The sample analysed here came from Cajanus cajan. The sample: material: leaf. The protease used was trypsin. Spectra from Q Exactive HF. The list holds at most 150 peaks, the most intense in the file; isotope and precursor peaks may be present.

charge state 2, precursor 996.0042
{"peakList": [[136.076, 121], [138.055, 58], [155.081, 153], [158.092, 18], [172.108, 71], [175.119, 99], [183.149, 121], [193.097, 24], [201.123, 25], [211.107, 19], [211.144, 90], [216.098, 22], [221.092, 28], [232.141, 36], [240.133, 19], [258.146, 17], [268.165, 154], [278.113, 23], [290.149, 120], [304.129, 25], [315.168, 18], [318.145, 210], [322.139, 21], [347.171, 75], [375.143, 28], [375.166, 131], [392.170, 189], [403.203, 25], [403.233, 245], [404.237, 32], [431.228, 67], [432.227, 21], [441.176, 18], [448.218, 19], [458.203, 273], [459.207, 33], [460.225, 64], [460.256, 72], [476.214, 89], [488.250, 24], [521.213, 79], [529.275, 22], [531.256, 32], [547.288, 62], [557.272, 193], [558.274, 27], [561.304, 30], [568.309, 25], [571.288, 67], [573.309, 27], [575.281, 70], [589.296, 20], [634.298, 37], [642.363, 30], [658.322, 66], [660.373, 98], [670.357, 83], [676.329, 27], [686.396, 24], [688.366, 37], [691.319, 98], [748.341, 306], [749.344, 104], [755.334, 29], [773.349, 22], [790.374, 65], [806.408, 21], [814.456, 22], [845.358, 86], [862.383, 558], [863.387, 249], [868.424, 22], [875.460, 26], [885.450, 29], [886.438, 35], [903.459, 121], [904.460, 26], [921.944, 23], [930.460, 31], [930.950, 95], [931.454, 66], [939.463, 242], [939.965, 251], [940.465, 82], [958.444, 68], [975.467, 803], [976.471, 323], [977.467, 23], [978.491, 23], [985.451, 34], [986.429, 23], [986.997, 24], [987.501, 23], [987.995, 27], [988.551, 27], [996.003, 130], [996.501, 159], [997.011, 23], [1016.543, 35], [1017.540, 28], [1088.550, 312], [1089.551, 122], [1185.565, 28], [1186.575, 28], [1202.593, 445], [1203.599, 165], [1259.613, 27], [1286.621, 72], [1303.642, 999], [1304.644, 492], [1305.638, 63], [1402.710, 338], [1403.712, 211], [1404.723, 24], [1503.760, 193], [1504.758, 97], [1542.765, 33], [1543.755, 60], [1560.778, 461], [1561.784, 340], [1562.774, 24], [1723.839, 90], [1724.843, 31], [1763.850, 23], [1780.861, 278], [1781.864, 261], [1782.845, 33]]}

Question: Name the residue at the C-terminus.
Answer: The residue is arginine (R).

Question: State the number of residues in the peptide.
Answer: Length: 19 residues.

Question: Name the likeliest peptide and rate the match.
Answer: LPGYGTVTNIINGGLEC[Carbamidomethyl]GR (prob. 99%)

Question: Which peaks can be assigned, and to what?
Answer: y12 (1303.642), y9 (975.467), y8 (862.383), y12 iso1 (1304.644), y15 (1560.778), y11 (1202.593), y15 iso1 (1561.784), y13 (1402.710), y9 iso1 (976.471), y10 (1088.550), y7 (748.341), y17 (1780.861), y17 iso1 (1781.864), y18 2+ iso1 (939.965), y8 iso1 (863.387), a4 (403.233), y18 2+ (939.463), y13 iso1 (1403.712), internal PGY (318.145), y14 (1503.760), y3 (392.170), y11 iso1 (1203.599), precursor 2+ iso1 (996.501), b3 (268.165), internal PG (155.081), internal PGYG (375.166), precursor 2+ (996.003), y10 iso1 (1089.551), a2 (183.149), b9 (903.459), Y immonium (136.076), y7 iso1 (749.344), y1 (175.119), a7 (660.373), y6 (691.319), y14 iso1 (1504.758), y18-NH3 2+ (930.950), b2 (211.144), y16 (1723.839), internal PGYGT (476.214), y8-NH3 (845.358), b7-H2O (670.357), y18 2+ iso2 (940.465), y4 (521.213), y12-NH3 (1286.621), a5 (460.256), internal PGYGTV (575.281), y9-NH3 (958.444), b4 (431.228), b6-H2O (571.288), y18-NH3 2+ iso1 (931.454), y12 iso2 (1305.638), y15-NH3 (1543.755), b7 (688.366), y5 (634.298), y2 (232.141), b9-NH3 (886.438), b10 (1016.543), y15-H2O (1542.765), a4 iso1 (404.237), y16 iso1 (1724.843), y18-H2O 2+ (930.460), a6 (561.304), b9-H2O (885.450), y11-NH3 iso1 (1186.575), internal GY (221.092), y11-NH3 (1185.565), y3-NH3 (375.143), b10 iso1 (1017.540), precursor-H2O 2+ iso2 (987.995), a10 (988.551), a9 (875.460), b9 iso1 (904.460), internal TV (201.123), internal YGT-H2O (304.129), internal GY-CO (193.097), b5 (488.250), y13 iso2 (1404.723), y15 iso2 (1562.774), precursor-H2O 2+ (986.997), y17-NH3 (1763.850), internal GYG (278.113), y9 iso2 (977.467), precursor-H2O 2+ iso1 (987.501), internal TN (216.098), internal YGT (322.139), b6 (589.296), internal GTV-H2O (240.133), internal VTN (315.168), y1-NH3 (158.092), internal GTV (258.146)

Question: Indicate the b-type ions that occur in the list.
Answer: b2, b3, b4, b5, b6, b7, b9 and b10.